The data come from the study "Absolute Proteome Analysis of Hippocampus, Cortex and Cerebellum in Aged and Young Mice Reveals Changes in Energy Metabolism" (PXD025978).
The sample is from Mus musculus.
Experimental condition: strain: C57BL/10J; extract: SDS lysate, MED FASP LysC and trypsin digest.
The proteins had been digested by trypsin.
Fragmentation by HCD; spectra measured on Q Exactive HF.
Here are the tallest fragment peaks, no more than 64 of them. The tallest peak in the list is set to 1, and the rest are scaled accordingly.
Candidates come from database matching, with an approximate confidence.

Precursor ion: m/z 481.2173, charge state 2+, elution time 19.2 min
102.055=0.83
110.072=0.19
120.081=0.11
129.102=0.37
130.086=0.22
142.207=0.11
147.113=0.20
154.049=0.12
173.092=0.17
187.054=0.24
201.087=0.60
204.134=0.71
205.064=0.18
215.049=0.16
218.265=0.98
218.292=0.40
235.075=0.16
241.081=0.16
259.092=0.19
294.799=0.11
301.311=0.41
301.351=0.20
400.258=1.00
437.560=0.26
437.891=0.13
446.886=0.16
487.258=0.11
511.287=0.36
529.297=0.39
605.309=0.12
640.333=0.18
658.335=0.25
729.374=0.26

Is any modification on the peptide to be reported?
The answer is no.

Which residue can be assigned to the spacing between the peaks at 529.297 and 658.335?
Peak-to-peak difference 129.038; matches glutamate (E), residue mass 129.043.

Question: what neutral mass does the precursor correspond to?
Take the m/z, subtract 1.00728, multiply what remains by 2, and you get 960.420 Da.

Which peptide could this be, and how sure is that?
{"ECAEEPVGK": "firm, 99%"}

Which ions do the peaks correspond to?
y4: 400.258
a1: 102.055
y2: 204.134
internal-AE: 201.087
y5: 529.297
y1-H2O: 129.102
y5-H2O: 511.287
y7: 729.374
y6: 658.335
y1-NH3: 130.086
y1: 147.113
internal-EE: 259.092
a2: 205.064
y6-H2O: 640.333
internal-AE-CO: 173.092
internal-EE-H2O: 241.081
b2-H2O: 215.049

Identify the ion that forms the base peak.
Peak at m/z 400.258, assigned y4: the last 4 residues (PVGK), charge 1+.